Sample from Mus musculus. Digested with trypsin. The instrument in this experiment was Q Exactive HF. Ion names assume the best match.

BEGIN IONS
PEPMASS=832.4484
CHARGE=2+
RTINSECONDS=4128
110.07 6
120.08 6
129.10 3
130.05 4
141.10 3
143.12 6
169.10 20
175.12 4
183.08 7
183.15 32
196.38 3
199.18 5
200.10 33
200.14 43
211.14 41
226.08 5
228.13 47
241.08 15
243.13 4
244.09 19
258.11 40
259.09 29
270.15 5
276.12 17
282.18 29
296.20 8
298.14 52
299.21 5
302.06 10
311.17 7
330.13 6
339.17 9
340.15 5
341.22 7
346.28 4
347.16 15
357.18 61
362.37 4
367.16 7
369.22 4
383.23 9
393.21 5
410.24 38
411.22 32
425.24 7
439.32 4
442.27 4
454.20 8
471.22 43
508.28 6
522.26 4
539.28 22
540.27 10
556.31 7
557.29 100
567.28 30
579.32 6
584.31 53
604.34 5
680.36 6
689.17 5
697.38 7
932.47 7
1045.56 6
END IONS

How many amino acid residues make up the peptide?
It contains 15 residues.

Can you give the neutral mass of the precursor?
It is 1662.882 Da, since (m/z − 1.00728) × 2 gives that value.

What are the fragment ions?
y5 at 557.29, b3 at 357.18, b5 at 584.31, int PAE at 298.14, b2 at 228.13, a2 at 200.14, b4 at 471.22, int IP at 211.14, y2-H2O at 258.11, int PLAQ at 410.24, int AQ at 200.10, int IP-CO at 183.15, int IPAE at 411.22, b5-NH3 at 567.28, int IPA at 282.18, y2-NH3 at 259.09, y5-H2O at 539.28, int PA at 169.10, int EN at 244.09, y2 at 276.12, y3 at 347.16, y5-NH3 at 540.27, b3-H2O at 339.17, b4-NH3 at 454.20, int NII at 341.22, a5 at 556.31, b6 at 697.38, y3-NH3 at 330.13, b6-NH3 at 680.36, int PAEIP at 508.28, b3-NH3 at 340.15, int EN-H2O at 226.08, int IE at 243.13, y1-H2O at 130.05, int PA-CO at 141.10

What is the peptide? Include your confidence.
NIENIIPAEIPLAQE - 0.99